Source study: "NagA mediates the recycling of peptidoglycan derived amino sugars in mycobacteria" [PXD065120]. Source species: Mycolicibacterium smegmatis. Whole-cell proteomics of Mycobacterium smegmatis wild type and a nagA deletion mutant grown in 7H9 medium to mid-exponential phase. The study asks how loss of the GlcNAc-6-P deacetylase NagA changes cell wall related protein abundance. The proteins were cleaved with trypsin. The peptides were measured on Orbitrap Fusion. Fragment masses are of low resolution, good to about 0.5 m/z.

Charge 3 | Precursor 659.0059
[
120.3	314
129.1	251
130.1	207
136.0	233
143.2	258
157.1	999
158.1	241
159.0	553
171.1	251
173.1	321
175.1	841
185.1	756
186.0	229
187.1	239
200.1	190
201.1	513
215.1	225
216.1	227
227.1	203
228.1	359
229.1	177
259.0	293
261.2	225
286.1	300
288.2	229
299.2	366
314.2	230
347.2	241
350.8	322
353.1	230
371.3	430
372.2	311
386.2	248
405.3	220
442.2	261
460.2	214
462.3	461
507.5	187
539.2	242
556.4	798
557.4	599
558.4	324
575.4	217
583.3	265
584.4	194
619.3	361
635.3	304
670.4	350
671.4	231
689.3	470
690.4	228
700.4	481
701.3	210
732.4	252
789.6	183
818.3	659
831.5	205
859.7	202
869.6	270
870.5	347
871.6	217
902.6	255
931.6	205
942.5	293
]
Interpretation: AGVQWGLFGGAIENLGTER, probability 99%
Modified residues: none
Molecular formula: C88H135N25O27
Calculated monoisotopic mass: 1973.9959 Da
Explained intensity: 28%
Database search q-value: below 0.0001
Source protein: acyl-CoA oxidase (MSMEG_4474, A0R0Q9)
Position in protein: 95-113
Taxon: Mycolicibacterium smegmatis
Peak labels: y(1) +R 175.1 | y(3) +TE 405.3 | y(4) +G 462.3 | y(5) +L 575.4 | y(5)++ 288.2 | y(6) +N 689.3 | y(7) +E 818.3 | y(8) +I 931.6 | b(2) +AG 129.1 | b(3) +V 228.1 | y(1)-H2O 157.1 | a(3) 200.1 | W immonium 159.0 | y(6) 13C 690.4